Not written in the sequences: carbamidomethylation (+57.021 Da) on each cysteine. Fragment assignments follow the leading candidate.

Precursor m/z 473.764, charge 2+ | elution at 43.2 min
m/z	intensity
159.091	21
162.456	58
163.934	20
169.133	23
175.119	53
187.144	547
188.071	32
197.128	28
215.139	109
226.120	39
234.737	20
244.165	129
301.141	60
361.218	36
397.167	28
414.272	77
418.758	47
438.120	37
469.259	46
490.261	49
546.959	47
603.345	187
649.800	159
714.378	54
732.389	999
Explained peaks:
m/z 175.119: y1
m/z 361.218: y3
m/z 490.261: y4
m/z 603.345: y5
m/z 732.389: y6
m/z 215.139: b2
m/z 714.378: y6-H2O
m/z 197.128: b2-H2O
m/z 187.144: a2
Peptide call: TIELESVR
Match confidence: confident, 99%
Modified residues: none
Molecular formula: C40H71N11O15
Share of listed intensity explained: 71%
Bond coverage: 5 of 7
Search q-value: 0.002

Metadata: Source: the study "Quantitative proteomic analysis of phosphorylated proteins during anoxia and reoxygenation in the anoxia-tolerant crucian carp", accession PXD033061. Species sampled: Carassius carassius. Recorded for this sample: material: brain; extract: phosphopeptides (TiO2 enrichment). The protein sample was treated with trypsin for digestion. The data come from Q Exactive.